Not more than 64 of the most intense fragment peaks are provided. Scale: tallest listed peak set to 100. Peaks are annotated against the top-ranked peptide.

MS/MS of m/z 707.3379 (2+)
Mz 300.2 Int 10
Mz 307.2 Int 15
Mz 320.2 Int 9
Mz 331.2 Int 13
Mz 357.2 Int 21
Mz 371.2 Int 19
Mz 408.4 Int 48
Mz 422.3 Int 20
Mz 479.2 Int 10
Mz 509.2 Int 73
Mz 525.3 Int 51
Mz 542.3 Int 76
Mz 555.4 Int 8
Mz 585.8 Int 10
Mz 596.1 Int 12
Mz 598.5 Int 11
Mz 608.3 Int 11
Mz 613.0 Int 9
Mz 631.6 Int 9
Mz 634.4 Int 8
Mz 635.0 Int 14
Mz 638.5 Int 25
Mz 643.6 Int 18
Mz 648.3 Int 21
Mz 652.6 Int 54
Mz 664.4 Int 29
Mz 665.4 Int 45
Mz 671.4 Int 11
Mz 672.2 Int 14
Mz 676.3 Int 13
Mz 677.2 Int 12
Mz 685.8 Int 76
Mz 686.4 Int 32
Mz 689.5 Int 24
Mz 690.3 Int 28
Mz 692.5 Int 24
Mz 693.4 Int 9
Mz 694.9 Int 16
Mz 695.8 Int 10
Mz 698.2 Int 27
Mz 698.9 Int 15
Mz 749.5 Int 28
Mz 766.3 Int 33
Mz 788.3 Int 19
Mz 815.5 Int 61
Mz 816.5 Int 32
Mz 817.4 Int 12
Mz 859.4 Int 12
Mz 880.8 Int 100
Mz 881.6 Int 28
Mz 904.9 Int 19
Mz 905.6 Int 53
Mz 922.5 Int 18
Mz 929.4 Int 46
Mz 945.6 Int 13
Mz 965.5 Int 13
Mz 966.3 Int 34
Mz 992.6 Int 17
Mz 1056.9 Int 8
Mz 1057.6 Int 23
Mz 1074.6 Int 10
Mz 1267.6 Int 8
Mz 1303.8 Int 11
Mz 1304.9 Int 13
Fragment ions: y2 at 307.2 | b3 at 357.2 | y3 at 422.3 | y4 at 509.2 | y10^2 at 585.8 | y5 at 608.3 | b5 at 648.3 | y6 at 665.4 | b6 at 749.5 | y7 at 766.3 | b7-H2O at 788.3 | b8 at 905.6 | y8 at 929.4 | b9 at 992.6 | y9 at 1057.6 | b11 at 1267.6
Peptide candidates:
  [Carbamyl]-SIIQYTGVSDC[Carbamidomethyl]K - high, 85%
  something else - very low, 15%
Mods: carbamylation on the N-terminus and carbamidomethylation on C11 | Monoisotopic mass: 1412.6606 Da | Explained intensity: 28% | Cleavages seen: 10 of 11 | Organism: Bacillus subtilis | Measured neutral mass: 1412.661 Da

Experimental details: The sample was obtained from Bacillus subtilis subsp. subtilis str. 168. Sample conditions: strain: 168 trp+; material: cells; extract: Lys-C digest; method: LTQ Orbitrap Elite, CID. Dissociation method: CID. The fragment scans are low resolution (about ±0.5 m/z).